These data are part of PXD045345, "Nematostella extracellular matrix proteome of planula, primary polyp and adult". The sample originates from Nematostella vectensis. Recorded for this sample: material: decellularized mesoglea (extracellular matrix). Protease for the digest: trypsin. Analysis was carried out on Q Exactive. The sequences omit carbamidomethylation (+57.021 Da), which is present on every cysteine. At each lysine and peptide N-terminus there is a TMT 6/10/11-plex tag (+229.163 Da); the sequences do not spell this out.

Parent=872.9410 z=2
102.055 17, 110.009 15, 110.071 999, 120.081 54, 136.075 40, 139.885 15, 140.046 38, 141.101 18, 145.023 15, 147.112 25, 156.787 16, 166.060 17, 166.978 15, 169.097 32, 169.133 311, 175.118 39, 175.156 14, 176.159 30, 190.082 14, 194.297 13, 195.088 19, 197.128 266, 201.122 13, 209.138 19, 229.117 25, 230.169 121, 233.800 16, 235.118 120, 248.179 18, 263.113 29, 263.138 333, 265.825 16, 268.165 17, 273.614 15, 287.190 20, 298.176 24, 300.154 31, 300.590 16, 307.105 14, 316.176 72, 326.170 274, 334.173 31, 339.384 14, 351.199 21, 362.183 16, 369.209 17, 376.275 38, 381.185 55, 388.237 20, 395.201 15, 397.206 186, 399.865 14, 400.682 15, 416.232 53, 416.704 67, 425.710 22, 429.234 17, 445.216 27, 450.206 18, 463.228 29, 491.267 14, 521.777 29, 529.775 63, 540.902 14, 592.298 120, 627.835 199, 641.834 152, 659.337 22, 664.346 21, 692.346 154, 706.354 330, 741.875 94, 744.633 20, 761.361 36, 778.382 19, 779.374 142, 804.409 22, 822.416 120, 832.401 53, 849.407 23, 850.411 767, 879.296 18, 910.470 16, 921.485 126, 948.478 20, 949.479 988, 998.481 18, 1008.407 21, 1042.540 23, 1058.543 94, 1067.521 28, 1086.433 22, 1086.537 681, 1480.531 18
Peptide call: GEFESAVHPVEAPF 99%
Mods: only the fixed ones
Formula: C78[13C]4H118N17[15N]O24
Theoretical neutral mass: 1743.8671 Da
Share of listed intensity explained: 82%
Observed mass: 1743.867 Da
Assigned peaks: immonium E = 102.055 | immonium H = 110.071 | immonium F = 120.081 | int. AP-CO = 141.101 | int. AP = 169.097 | int. PV-CO = 169.133 | int. PV = 197.128 | int. VE-CO = 201.122 | int. VE = 229.117 | cleaved tag = 230.169 | int. HP = 235.118 | y2 = 263.138 | b1 = 287.190 | int. VEA = 300.154 | int. PVE = 326.170 | y3 = 334.173 | a2 = 388.237 | int. SAVH = 395.201 | int. PVEA = 397.206 | b2 = 416.232 | int. HPVE = 463.228 | b9^2 = 592.298 | b10^2 = 641.834 | y6 = 659.337 | a4 = 664.346 | b4 = 692.346 | b11^2 = 706.354 | b12^2 = 741.875 | b5-H2O = 761.361 | y7-H2O = 778.382 | b5 = 779.374 | a6 = 822.416 | b6-H2O = 832.401 | b6 = 850.411 | a7 = 921.485 | b7 = 949.479 | a8 = 1058.543 | b8 = 1086.537